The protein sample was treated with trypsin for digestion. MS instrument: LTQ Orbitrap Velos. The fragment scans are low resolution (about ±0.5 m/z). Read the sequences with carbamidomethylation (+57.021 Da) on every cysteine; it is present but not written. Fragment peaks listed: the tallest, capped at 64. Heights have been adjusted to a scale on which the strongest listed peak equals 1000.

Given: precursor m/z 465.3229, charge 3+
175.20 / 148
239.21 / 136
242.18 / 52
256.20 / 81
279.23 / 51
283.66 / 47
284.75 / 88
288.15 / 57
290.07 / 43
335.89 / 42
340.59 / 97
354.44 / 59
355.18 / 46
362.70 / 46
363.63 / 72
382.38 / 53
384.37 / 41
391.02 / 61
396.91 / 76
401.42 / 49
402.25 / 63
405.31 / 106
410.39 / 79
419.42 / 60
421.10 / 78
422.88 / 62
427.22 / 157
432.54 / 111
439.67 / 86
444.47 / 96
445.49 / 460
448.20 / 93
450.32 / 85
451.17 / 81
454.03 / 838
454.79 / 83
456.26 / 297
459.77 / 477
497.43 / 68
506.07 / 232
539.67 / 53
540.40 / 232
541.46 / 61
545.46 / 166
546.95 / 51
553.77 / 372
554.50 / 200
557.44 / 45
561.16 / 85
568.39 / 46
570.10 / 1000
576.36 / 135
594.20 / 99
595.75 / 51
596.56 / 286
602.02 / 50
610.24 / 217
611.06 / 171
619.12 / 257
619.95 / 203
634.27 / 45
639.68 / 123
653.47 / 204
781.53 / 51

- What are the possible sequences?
  #1 VRKVLQLLRLR (high, 99%)

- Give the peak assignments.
  570.10 = y9++, 553.77 = b9++, 456.26 = y7++, 596.56 = b5, 506.07 = y8++, 540.40 = y4-NH3, 427.22 = y3-NH3, 175.20 = y1, 239.21 = b2-NH3, 432.54 = y10+++, 444.47 = y3, 256.20 = b2, 541.46 = y4-NH3 13C, 419.42 = b7++, 288.15 = y2, 362.70 = b6++, 557.44 = y4, 335.89 = y5++, 384.37 = b3

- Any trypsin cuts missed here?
  Uncut after R2, K3 and R9; total 3.

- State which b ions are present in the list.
  b2, b3, b5, b6, b7 and b9.